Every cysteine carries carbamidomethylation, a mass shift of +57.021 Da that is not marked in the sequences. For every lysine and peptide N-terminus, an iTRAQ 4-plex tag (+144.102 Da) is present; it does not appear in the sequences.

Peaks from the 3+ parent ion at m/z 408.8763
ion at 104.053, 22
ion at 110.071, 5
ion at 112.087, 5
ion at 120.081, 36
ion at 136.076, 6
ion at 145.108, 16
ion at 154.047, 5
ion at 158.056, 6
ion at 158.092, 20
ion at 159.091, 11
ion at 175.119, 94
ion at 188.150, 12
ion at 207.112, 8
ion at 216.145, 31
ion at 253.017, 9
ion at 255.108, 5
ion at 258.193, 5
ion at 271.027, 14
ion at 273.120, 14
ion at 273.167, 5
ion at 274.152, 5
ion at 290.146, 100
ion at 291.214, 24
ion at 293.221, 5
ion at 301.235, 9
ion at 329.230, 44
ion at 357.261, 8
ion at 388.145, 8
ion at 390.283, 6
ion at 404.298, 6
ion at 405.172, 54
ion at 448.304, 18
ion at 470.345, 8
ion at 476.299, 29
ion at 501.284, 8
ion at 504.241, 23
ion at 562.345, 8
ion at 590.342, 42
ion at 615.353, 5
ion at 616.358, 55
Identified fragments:
175.119 → y1
290.146 → y2
405.172 → y3
504.241 → y4
216.145 → b1
329.230 → b2
476.299 → b3
590.342 → b4
158.092 → y1-17
273.120 → y2-17
388.145 → y3-17
188.150 → a1
301.235 → a2
448.304 → a3
562.345 → a4
104.053 → M immonium
112.087 → R-17 immonium
120.081 → F immonium
145.108 → whole tag
Likeliest peptide: ALFNMVDDR
Certainty: confident
Modified residues: only the fixed ones | Calculated monoisotopic mass: 1223.6090 Da | Error: -1.6 ppm | Share of listed intensity explained: 74% | Bond coverage: 8 of 8 | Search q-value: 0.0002 | Source protein: Cytosolic 5'-nucleotidase 1B (Nt5c1b, Q91YE9) | Position in protein: 277-285 | Residues the ladder does not order: none

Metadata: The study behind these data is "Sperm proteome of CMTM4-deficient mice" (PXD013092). This sample is of Mus musculus origin. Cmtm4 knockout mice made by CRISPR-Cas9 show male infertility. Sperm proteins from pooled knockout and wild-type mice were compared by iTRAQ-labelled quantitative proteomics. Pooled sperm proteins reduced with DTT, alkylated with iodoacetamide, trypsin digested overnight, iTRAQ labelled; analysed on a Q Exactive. The sample: material: sperm; itraq mix: Cmtm4 knockout and wild type. enzyme=trypsin. Instrument of acquisition: Q Exactive.